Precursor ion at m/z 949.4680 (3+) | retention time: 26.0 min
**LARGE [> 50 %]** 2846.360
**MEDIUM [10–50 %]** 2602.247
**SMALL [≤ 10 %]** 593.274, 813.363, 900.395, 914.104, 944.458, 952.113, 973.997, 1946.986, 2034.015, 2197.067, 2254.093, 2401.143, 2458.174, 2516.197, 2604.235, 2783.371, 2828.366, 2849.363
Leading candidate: MLSGGFGYSPFLSITDGNM[Oxidation]PATRPASR (fairly high, 90%)
Molecular formula: C124H192N34O39S2; Calculated mass: 2845.3527 Da; Share of listed intensity explained: 87%; Bond coverage: 7 of 26; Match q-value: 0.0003; Protein's organism: Mus musculus; Neutral mass: 2845.382 Da
Matched peaks: 593.274 (b(6)), 813.363 (b(8)), 900.395 (b(9)), 973.997 (y(18)^2+), 1946.986 (y(18)), 2034.015 (y(19)), 2197.067 (y(20)), 2254.093 (y(21)), 2401.143 (y(22)), 2458.174 (y(23)), 2602.247 (y(25)), 2846.360 (precursor)

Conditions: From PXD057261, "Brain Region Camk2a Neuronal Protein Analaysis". Sampled organism(s): Mus musculus. Recorded for this sample: extract: BONCAT-labelled protein enrichment (DBCO beads). Protease used: trypsin. Instrument | timsTOF Pro.